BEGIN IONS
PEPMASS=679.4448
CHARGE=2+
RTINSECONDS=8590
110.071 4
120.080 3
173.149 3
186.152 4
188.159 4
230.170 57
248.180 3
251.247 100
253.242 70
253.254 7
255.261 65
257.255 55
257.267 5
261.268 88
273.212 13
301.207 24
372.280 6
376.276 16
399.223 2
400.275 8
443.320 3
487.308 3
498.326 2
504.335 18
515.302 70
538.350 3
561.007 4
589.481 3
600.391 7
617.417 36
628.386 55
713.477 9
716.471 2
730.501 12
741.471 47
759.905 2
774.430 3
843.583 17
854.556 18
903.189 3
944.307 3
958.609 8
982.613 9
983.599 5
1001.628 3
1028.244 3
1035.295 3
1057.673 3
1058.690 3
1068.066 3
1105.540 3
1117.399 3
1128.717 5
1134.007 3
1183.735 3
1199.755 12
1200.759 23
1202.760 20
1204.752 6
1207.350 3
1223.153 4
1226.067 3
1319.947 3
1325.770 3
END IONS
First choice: [TMT6plex]-AVDLILQK[TMT6plex] (confidence 99%)
Modified residues: a TMT 6/10/11-plex tag on the N-terminus and a TMT 6/10/11-plex tag on K8
Molecular formula: C57[13C]8H114N12[15N]2O16
Monoisotopic mass: 1356.8746 Da
Error: +0.3 ppm
Explained intensity: 44%
Bonds covered: 7 of 7
Taxon: Mytilus galloprovincialis
Residues the ladder does not order: none
Assignments: y1 (376.276), y2 (504.335), y3 (617.417), y4 (730.501), y5 (843.583), y6 (958.609), y7 (1057.673), b1 (301.207), b2 (400.275), b3 (515.302), b4 (628.386), b5 (741.471), b6 (854.556), b7 (982.613), y3-NH3 (600.391), y4-NH3 (713.477), a1 (273.212), a2 (372.280), a3 (487.308), cleaved tag (230.170)

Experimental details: Species of origin: Mytilus galloprovincialis. Conditions of this sample: run type: fraction series; material: gills; mixed conditions: control, solvent control (acetone) and TDCPP 10 µg/L at 7 and 28 days; extract: high pH reversed-phase peptide fraction; fraction: fraction 6. Digestion was done with trypsin. Instrument | LTQ Orbitrap Elite.